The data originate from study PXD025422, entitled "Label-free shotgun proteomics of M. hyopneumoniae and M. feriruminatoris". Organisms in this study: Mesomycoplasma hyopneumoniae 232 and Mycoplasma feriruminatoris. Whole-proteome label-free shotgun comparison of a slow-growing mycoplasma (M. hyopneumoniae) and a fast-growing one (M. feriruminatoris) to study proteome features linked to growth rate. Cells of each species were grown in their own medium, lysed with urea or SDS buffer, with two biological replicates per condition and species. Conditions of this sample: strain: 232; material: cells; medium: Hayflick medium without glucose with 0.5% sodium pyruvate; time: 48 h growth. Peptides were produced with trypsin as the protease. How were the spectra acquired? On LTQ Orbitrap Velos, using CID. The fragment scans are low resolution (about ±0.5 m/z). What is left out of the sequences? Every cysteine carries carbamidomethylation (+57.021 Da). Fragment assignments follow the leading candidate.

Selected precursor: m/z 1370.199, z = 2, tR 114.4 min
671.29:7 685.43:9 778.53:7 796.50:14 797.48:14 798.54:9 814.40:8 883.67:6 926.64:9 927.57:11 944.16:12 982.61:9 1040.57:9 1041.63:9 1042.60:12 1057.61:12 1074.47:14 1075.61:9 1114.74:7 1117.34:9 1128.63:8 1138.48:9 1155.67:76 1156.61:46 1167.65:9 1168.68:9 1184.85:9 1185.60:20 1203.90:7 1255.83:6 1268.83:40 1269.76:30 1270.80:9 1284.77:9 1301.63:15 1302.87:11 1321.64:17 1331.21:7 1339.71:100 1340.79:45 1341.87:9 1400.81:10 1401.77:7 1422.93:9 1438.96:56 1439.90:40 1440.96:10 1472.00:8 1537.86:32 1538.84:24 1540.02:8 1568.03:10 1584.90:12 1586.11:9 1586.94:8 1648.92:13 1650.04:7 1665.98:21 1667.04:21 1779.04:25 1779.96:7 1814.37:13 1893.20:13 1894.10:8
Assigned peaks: 926.64 y9 | 1041.63 y10 | 1057.61 b9-NH3 | 1074.47 b9 | 1075.61 b9 M+1 | 1155.67 y11 | 1156.61 y11 M+1 | 1185.60 b10-NH3 | 1268.83 y12 | 1269.76 y12 M+1 | 1284.77 b11-NH3 | 1301.63 b11 | 1339.71 y13 | 1340.79 y13 M+1 | 1400.81 b12 | 1401.77 b12 M+1 | 1438.96 y14 | 1439.90 y14 M+1 | 1472.00 b13 | 1537.86 y15 | 1538.84 y15 M+1 | 1584.90 b14 | 1648.92 y16-NH3 | 1650.04 y16-NH3 M+1 | 1665.98 y16 | 1667.04 y16 M+1 | 1779.04 y17 | 1779.96 y17 M+1 | 1893.20 y18 | 1894.10 y18 M+1
Proposed peptides:
1. LFEVNDENLQVVAINDLTDASVLAH (90%)
Mods: none | Share of listed intensity explained: 70% | Bond coverage: 10 of 24 | Taxon: Mesomycoplasma hyopneumoniae | Peptide ends: one end was not made by the enzyme | Order not shown by the fragments: L1-E7, L17-H25